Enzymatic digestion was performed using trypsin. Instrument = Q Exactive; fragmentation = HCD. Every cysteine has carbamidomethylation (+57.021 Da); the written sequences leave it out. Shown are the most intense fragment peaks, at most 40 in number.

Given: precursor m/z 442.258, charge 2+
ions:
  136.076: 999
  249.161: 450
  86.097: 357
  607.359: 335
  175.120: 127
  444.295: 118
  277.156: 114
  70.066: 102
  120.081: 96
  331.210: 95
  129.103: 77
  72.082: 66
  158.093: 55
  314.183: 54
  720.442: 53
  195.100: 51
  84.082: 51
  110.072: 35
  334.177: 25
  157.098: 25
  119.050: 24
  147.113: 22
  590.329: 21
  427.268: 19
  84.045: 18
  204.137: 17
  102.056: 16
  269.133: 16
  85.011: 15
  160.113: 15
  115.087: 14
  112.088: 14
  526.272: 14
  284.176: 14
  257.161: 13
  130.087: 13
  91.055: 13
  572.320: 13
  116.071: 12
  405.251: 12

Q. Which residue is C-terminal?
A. Arginine [R].

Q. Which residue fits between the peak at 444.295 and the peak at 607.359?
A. Between the peaks lies a gap of 163.064, matching tyrosine (Y), for which the residue mass is 163.063.

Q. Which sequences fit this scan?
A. YLYIGVR
ID confidence: very high

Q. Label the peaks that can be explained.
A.
72.082	imm(V)
86.097	imm(L/I)
112.088	imm(R-NH3)
129.103	internal GV-CO
136.076	imm(Y)
157.098	internal GV
158.093	y1-NH3
175.120	y1
249.161	a2
257.161	y2-NH3
277.156	b2
314.183	y3-NH3
331.210	y3
334.177	internal YIG
427.268	y4-NH3
444.295	y4
590.329	y5-NH3
607.359	y5
720.442	y6